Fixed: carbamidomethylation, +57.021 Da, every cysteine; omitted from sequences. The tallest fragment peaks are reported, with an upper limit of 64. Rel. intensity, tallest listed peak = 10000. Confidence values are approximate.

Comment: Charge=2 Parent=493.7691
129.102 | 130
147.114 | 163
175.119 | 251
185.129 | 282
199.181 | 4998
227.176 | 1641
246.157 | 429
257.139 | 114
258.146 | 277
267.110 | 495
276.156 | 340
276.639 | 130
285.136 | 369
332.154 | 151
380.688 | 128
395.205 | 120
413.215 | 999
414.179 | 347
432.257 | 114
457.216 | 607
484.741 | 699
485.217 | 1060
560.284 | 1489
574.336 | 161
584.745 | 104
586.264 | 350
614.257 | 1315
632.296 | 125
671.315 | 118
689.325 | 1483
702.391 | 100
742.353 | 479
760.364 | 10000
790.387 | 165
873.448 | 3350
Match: LLAEFHEK (confidence 0.99)
PTMs: none
Molecular formula: C46H71N11O13
Precursor error: +0.4 ppm
Intensity explained: 86%
Bonds covered: 7 of 7
Source protein: Bis(5'-nucleosyl)-tetraphosphatase [asymmetrical] (LOC113505248, A0A7E5WSA8)
Protein positions: 129-136
Precursor neutral mass: 985.524 Da
Peak annotations:
760.364 y6
199.181 a2
873.448 y7
227.176 b2
560.284 y4
689.325 y5
485.217 int. AEFH
413.215 y3
267.110 int. HE
742.353 y6-H2O
285.136 int. FH
414.179 int. EFH
276.156 y2
185.129 int. LA
258.146 y2-H2O
147.114 y1
129.102 y1-H2O
380.688 y6^2
395.205 y3-H2O
671.315 y5-H2O
257.139 int. FH-CO

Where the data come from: Organisms in this study: Spodoptera frugiperda and Trichoplusia ni. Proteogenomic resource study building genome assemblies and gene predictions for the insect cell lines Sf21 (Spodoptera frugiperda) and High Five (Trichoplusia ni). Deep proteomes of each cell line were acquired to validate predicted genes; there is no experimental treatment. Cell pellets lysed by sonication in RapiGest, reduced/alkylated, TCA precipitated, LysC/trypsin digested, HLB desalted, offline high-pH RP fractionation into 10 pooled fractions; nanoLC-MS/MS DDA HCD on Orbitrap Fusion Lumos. Sample conditions: strain: High Five; material: cells; extract: tryptic peptides, high pH reversed-phase prefractionated; method: MaxQuant Andromeda peak list, HCD FTMS. Protease: trypsin. Multiply charged fragments may be listed at their singly charged m/z, since the data were charge-deconvoluted.